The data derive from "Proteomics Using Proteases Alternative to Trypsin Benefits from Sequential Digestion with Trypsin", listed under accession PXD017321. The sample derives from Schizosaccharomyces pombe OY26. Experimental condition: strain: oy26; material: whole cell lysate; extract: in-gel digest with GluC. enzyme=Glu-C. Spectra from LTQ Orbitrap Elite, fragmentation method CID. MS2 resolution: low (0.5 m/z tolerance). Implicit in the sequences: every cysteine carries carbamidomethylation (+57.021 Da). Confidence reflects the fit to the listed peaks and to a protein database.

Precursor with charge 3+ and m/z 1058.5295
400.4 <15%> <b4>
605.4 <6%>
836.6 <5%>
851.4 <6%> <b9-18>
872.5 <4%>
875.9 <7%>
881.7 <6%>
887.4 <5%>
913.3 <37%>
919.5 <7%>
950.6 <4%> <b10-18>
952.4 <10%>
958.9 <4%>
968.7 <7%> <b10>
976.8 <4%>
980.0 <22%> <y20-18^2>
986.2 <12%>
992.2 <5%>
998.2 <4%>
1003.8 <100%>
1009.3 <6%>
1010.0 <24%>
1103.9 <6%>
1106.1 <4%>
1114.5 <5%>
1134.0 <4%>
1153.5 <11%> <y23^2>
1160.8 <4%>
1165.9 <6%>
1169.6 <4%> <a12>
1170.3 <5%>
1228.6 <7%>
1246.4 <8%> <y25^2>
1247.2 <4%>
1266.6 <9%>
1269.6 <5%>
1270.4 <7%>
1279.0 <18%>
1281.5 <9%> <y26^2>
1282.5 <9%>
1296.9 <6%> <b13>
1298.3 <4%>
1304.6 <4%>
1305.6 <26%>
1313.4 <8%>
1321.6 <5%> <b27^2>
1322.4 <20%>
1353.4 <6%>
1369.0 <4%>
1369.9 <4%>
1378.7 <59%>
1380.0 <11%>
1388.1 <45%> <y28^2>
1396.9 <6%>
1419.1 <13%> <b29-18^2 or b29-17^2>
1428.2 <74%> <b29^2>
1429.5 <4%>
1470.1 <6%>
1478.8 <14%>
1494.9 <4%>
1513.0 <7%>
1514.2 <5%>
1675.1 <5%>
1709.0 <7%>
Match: SAQIPDASVVQTVVTDADN[+0.9840]GAASVKDTIVTAE (70%) / something else (30%)
Measured neutral mass: 3172.567 Da